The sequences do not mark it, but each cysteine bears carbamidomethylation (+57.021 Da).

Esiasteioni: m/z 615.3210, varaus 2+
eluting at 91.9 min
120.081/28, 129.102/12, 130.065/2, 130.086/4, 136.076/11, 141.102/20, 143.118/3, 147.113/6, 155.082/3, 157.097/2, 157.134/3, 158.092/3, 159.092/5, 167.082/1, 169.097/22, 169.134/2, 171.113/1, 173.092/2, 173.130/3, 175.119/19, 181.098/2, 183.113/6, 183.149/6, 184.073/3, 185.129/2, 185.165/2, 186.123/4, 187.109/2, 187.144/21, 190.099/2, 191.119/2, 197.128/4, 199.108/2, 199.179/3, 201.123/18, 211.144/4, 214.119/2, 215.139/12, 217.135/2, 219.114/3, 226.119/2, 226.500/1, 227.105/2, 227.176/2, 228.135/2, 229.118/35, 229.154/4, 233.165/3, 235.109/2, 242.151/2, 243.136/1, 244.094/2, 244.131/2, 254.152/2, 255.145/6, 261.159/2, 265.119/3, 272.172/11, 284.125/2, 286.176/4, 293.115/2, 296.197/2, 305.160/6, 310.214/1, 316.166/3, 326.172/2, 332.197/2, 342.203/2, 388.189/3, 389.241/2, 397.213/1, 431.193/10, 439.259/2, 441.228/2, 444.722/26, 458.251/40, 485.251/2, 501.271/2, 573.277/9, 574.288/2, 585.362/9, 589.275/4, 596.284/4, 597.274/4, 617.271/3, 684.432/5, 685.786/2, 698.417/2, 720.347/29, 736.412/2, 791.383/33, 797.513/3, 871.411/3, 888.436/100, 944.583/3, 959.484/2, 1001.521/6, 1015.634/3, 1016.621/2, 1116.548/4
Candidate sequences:
#1 LDIPAFDWPR (99%)
Cleavages seen: 9 of 9
Neutral mass: 1228.627 Da
Order taken from the database: none
Labelled peaks: 888.436 y7, 458.251 y3, 229.118 b2, 791.383 y6, 720.347 y5, 120.081 Imm-F, 444.722 y7²⁺, 169.097 int PA, 141.102 int PA-CO, 175.119 y1, 201.123 a2, 272.172 y2, 431.193 int PAFD, 573.277 y4, 255.145 y2-NH3, 183.149 int IP-CO, 1001.521 y8, 159.092 Imm-W, 1116.548 y9, 211.144 int IP, 617.271 int PAFDW, 871.411 y7-NH3, 158.092 y1-NH3, 316.166 int PAF, 219.114 int AF, 326.172 int DIP, 191.119 int AF-CO, 441.228 y3-NH3, 342.203 b3, 439.259 b4
Probable co-eluting peptide: TLAFIVPVLEK, charge 2, m/z 615.38; its peaks: 147.113 y1, 215.139 b2, 286.176 b3, 389.241 y3, 585.362 y5, 684.432 y6, 797.513 y7, 944.583 y8

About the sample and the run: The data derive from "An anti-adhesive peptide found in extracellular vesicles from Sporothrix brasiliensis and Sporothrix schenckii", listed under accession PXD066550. Taxon: Sporothrix sp. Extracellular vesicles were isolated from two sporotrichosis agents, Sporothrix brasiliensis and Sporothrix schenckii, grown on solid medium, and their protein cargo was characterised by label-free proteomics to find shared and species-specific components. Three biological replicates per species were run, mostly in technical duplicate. The sample was digested using trypsin. The fragmentation method was HCD, and the measurements were made on Orbitrap Exploris 480.